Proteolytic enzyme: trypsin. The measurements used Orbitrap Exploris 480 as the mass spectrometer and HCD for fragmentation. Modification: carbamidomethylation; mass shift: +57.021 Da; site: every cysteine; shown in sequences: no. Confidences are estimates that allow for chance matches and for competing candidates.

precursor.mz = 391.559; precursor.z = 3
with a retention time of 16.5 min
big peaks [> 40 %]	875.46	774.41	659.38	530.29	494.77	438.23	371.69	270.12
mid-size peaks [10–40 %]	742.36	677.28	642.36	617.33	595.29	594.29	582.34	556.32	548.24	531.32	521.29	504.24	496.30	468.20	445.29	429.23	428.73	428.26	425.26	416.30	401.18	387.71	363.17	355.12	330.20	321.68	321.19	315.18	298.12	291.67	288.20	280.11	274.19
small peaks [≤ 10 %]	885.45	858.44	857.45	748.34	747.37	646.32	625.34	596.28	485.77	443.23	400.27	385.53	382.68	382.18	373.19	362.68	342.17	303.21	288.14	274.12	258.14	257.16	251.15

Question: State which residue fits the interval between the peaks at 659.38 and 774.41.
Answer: Gap 115.03: aspartate (D), residue mass 115.03.

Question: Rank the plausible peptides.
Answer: LALTDQDLRK
Confidence: 0.99
Alternatives: none

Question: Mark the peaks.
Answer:
438.23: y7 2+
494.77: y8 2+
875.46: y7
774.41: y6
530.29: y9 2+
659.38: y5
416.30: y3
531.32: y4
387.71: y6 2+
521.29: y9-H2O 2+
321.68: y5-NH3 2+
330.20: y5 2+
429.23: y7-H2O 2+
321.19: y5-H2O 2+
485.77: y8-H2O 2+
303.21: y2
857.45: y7-H2O
858.44: y7-NH3
257.16: y4-H2O 2+